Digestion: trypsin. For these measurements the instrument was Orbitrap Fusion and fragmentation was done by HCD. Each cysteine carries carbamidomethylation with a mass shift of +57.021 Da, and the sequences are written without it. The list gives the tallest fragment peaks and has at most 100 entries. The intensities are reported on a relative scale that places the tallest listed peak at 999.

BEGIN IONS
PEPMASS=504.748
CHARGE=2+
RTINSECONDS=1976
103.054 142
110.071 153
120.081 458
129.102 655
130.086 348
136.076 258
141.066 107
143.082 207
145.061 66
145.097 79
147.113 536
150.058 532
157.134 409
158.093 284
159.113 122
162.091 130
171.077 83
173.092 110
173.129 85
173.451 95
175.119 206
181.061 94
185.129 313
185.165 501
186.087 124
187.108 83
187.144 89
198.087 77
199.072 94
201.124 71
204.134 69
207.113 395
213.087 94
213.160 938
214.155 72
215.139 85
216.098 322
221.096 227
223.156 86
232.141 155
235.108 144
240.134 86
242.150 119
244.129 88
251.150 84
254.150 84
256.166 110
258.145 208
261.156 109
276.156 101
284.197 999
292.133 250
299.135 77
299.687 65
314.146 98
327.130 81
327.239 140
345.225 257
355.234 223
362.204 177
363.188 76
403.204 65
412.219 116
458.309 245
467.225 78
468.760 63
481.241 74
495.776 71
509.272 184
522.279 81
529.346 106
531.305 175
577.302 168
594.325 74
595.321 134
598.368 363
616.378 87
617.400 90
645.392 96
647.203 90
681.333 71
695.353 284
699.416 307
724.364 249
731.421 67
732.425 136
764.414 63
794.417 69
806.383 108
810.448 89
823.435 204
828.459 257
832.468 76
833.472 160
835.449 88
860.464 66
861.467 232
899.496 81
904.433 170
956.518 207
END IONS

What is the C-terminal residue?
K, lysine.

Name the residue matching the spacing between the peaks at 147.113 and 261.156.
That is a gap of 114.043, so it matches asparagine (N) (residue mass 114.043).

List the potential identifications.
NAQWFTNK - 0.99

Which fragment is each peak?
129.102 -> y1-H2O, 147.113 -> y1, 120.081 -> imm F, 130.086 -> y1-NH3, 158.093 -> a2, 695.353 -> y5, 509.272 -> y4, 362.204 -> y3, 186.087 -> b2, 261.156 -> y2, 806.383 -> y6-NH3, 314.146 -> b3, 244.129 -> y2-NH3, 403.204 -> y6-H2O²⁺
Apparently also in the isolation window: RLFNISEK, 2+, precursor 503.79. Ions: 276.156 -> y2, 363.188 -> y3, 531.305 -> b4, 731.421 -> b6, 860.464 -> b7